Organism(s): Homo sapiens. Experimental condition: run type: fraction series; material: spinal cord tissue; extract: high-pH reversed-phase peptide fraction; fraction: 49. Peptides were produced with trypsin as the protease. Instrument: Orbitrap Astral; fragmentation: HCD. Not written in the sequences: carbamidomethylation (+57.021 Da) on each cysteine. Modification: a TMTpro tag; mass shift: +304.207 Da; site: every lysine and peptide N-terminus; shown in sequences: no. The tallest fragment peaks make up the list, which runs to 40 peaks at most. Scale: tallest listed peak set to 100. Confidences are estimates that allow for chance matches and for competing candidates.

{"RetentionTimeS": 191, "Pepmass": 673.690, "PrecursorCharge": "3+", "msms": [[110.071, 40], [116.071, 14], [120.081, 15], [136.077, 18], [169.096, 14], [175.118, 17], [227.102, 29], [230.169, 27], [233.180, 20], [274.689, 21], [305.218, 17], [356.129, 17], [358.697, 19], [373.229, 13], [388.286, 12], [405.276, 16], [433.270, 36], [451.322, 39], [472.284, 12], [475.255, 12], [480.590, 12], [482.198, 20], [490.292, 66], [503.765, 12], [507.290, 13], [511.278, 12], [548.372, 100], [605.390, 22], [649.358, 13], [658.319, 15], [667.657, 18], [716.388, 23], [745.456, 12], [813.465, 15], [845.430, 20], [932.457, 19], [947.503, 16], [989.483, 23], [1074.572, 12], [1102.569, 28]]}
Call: QGPEESGLGDGT(-18.01)GPK - 0.85
Modified residues: dehydration on T12
Monoisotopic mass: 2018.0566 Da
Matched intensity: 58%
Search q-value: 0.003
Protein: Unconventional myosin-XVIIIa (MYO18A, Q92614)
Position in protein: 731-745
Observed mass: 2018.048 Da
Assigned peaks:
227.102 → int. PE
274.689 → y2²⁺
373.229 → y5²⁺
405.276 → a1
433.270 → b1
451.322 → y1
472.284 → b2-H2O
490.292 → b2
507.290 → y8-NH3²⁺
548.372 → y2
605.390 → y3
716.388 → b4
745.456 → y5
845.430 → b5
932.457 → b6
989.483 → b7
1074.572 → a8
1102.569 → b8